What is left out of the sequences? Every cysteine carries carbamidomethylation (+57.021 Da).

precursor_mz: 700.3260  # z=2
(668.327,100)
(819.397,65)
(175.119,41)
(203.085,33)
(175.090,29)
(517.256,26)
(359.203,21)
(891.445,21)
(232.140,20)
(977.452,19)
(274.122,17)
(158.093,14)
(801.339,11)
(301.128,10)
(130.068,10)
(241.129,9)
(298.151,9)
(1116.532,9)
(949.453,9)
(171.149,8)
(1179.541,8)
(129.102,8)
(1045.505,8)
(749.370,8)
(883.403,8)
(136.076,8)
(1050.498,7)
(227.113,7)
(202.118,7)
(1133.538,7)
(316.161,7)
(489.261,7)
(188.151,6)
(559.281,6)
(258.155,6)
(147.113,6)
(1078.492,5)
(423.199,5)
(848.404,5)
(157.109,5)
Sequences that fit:
* MAASRPYAETM[Oxidation]R (0.99)
Modifications: oxidation on M11
Molecular formula: C57H94N18O19S2
Calculated mass: 1398.6384 Da
Error: -0.7 ppm
Matched intensity: 72%
Bond coverage: 7 of 11
Precursor neutral mass: 1398.637 Da
Residues the ladder does not order: M1-A2, S4-R5, P6-A8
Peak identities:
(668.327,100) prec-CH4SO 2+
(819.397,65) y7-CH4SO
(175.119,41) y1
(203.085,33) b2
(175.090,29) a2
(517.256,26) b5
(359.203,21) y3-CH4SO
(891.445,21) ?
(232.140,20) ?
(977.452,19) b9
(274.122,17) b3
(158.093,14) y1-NH3
(801.339,11) ?
(301.128,10) ?
(130.068,10) ?
(241.129,9) ?
(298.151,9) ?
(1116.532,9) ?
(949.453,9) a9
(171.149,8) ?
(1179.541,8) y10-H2O
(129.102,8) ?
(1045.505,8) ?
(749.370,8) ?
(883.403,8) y7
(136.076,8) imm. Y
(1050.498,7) a10
(227.113,7) ?
(202.118,7) ?
(1133.538,7) ?
(316.161,7) ?
(489.261,7) a5
(188.151,6) ?
(559.281,6) y5-CH4SO
(258.155,6) y2-CH4SO
(147.113,6) ?
(1078.492,5) b10
(423.199,5) y3
(848.404,5) b8
(157.109,5) y1-H2O

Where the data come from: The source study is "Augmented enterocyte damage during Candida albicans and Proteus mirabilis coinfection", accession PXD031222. Species in the dataset: Candida albicans and Proteus mirabilis HI4320. Sample details: strain: HI4320; medium: KBM cell culture medium; treatment: none (unconditioned medium); time: 5 h. Protease: trypsin. Run on Q Exactive HF.